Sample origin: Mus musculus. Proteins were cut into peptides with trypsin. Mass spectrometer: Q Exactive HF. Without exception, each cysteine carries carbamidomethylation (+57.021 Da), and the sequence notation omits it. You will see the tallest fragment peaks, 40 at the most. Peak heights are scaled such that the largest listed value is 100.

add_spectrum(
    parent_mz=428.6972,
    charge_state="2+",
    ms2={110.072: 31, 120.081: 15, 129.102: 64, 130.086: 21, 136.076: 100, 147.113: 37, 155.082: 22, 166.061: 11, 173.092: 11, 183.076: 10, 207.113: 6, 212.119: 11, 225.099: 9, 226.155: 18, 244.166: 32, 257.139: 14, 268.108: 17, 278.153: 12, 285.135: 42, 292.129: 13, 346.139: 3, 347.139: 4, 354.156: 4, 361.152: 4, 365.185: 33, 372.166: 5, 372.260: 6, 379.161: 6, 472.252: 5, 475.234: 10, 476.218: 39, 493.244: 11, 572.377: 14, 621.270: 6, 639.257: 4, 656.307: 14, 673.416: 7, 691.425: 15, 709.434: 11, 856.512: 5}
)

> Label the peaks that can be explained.
129.102 [y1-H2O]; 130.086 [y1-NH3]; 136.076 [Y immonium]; 147.113 [y1]; 173.092 [a2]; 183.076 [b2-H2O]; 278.153 [y2]; 292.129 [YQ internal]; 346.139 [b3-H2O]; 347.139 [QSM internal]; 361.152 [YQS-H2O internal]; 365.185 [y3]; 379.161 [YQS internal]; 475.234 [y4-H2O]; 476.218 [y4-NH3]; 493.244 [y4]; 656.307 [y5]

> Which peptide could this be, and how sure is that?
EAYQSMK - 99%

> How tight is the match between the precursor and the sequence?
Calculation gives m/z 428.6971, hence an error of +0.2 ppm.

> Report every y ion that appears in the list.
y1, y2, y3, y4 and y5.